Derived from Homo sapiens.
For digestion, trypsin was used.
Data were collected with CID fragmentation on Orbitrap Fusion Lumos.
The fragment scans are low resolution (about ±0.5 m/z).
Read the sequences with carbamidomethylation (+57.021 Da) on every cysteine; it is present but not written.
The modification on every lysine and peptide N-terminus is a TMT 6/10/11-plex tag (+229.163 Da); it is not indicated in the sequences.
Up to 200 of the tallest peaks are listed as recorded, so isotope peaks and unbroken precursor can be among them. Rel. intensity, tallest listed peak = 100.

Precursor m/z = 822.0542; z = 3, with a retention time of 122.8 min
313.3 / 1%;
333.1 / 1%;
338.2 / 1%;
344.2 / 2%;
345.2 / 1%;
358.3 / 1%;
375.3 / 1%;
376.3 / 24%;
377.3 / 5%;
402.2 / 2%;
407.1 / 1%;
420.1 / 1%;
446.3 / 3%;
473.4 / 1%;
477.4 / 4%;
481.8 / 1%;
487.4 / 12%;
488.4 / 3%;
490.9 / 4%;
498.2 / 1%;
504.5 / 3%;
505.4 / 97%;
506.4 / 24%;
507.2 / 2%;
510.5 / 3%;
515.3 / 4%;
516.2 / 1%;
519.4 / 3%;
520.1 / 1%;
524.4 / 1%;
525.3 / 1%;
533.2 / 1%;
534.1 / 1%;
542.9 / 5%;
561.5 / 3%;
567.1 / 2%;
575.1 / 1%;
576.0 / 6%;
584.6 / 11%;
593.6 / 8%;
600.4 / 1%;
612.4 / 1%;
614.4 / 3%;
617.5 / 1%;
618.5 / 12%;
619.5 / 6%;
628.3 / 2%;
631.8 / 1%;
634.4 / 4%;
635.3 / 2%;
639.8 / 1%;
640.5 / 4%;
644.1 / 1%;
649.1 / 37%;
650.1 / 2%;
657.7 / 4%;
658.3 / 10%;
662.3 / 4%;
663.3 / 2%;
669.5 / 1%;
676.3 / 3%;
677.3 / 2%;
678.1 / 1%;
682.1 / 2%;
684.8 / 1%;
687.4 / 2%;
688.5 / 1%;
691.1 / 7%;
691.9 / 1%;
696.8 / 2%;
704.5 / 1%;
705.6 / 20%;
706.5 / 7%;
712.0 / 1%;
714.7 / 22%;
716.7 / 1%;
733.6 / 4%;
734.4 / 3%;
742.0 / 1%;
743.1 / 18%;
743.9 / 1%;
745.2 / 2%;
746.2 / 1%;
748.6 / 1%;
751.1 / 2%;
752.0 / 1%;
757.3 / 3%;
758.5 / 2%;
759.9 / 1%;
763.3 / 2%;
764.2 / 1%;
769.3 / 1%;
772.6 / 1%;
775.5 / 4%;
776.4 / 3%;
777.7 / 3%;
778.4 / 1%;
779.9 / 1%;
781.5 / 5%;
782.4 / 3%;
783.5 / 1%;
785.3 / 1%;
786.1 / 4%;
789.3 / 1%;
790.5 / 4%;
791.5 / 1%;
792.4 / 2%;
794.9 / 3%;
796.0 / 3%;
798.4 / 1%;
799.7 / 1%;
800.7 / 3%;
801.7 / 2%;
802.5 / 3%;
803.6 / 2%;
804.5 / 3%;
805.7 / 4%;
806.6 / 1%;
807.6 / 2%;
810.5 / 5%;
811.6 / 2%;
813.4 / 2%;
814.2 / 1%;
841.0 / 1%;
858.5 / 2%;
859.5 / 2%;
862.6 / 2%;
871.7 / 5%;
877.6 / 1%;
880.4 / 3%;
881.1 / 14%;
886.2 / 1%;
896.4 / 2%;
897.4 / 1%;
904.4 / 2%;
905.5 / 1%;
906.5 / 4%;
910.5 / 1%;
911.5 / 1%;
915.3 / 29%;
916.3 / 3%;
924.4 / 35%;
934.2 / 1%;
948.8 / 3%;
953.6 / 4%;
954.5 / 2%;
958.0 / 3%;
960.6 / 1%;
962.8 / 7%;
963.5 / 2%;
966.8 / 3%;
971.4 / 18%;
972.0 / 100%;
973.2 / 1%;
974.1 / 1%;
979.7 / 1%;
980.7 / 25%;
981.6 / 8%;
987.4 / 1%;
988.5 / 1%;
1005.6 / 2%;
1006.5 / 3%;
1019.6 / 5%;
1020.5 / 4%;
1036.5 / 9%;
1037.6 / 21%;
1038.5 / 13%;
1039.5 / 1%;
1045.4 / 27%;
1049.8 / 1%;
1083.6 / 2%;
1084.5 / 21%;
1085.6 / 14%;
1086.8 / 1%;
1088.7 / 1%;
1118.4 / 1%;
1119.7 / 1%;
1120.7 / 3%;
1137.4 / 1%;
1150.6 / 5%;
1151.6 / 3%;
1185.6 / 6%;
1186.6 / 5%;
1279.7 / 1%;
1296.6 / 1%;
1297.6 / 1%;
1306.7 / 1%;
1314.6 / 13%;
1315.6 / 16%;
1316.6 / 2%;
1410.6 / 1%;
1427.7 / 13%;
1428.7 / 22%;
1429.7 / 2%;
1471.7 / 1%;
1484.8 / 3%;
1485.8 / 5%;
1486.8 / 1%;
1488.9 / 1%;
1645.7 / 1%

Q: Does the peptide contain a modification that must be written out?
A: Yes, this peptide has oxidation on M4.

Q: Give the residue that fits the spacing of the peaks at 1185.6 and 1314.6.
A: Taking the difference yields 129.0, in agreement with glutamate (E), residue mass 129.0.

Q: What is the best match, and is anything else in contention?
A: QEFM[Oxidation]DGMTELGCDSIEK (0.99)

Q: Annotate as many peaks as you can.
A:
mz,ion
376.3,y1
505.4,y2
618.5,y3
705.6,y4
1037.6,y7
1150.6,y8
576.0,y8++
640.5,y9++
691.1,y10++
487.4,b2
634.4,b3
781.5,b4
896.4,b5
953.6,b6
1084.5,b7
1185.6,b8
1314.6,b9
1427.7,b10
714.7,b10++
1484.8,b11
743.1,b11++
880.4,b13++
924.4,b14++
802.5,y5-H2O
963.5,y6-NH3
1019.6,y7-H2O
584.6,b8-H2O++
649.1,b9-H2O++
377.3,y1 13C
506.4,y2 13C
619.5,y3 13C
635.3,b3 13C
706.5,y4 13C
782.4,b4 13C
803.6,y5-H2O 13C
897.4,b5 13C
954.5,b6 13C
1038.5,y7 13C
1085.6,b7 13C
1151.6,y8 13C
1186.6,b8 13C

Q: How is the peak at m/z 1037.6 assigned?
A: m/z 1037.6 is y7: the last 7 residues (GCDSIEK), charge 1+.

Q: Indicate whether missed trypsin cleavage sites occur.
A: No, none.

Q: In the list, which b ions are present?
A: b2, b3, b4, b5, b6, b7, b8, b9, b10, b11, b13 and b14.

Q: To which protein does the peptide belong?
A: DCN1-like protein 1 (DCUN1D1, Q96GG9), residues 120 to 136.